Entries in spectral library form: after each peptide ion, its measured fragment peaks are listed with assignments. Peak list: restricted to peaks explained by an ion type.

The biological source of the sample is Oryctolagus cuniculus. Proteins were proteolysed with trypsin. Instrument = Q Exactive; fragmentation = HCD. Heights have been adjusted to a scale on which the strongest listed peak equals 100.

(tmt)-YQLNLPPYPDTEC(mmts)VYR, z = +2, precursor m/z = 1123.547
136.076  11 [imm Y] | 175.118  18 [y1] | 230.170  57 [intact tag] | 321.155  14 [y2-NH3] | 365.238  13 [a1] | 380.092  14 [TEC(mmts) internal] | 393.233  33 [b1] | 493.297  12 [a2]
521.290  39 [b2] | 586.244  14 [y4] | 634.375  30 [b3] | 720.422  18 [a4] | 748.418  100 [b4] | 816.335  38 [y6] | 833.507  27 [a5] | 861.500  36 [b5]
1385.581  48 [y11]
Posterior probability: 99%

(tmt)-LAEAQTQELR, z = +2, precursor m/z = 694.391
101.071  20 [imm Q] | 112.087  7 [imm R-NH3] | 158.092  14 [y1-NH3] | 175.119  66 [y1] | 200.103  7 [AQ internal] | 201.087  8 [AE internal] | 230.113  8 [QT internal] | 230.170  100 [intact tag]
258.109  8 [QE internal] | 271.176  17 [y2-NH3] | 288.202  65 [y2] | 315.259  37 [a1] | 343.254  32 [b1] | 359.156  11 [TQE internal] | 414.291  18 [b2] | 543.333  43 [b3]
545.302  7 [y4] | 614.370  29 [b4] | 646.353  6 [y5] | 685.382  8 [parent-H2O(2+)] | 714.433  8 [a5] | 742.428  28 [b5] | 843.476  16 [b6] | 845.448  18 [y7]
971.531  10 [b7] | 974.488  17 [y8] | 1045.526  37 [y9] | 1100.577  12 [b8]
Posterior probability: 99%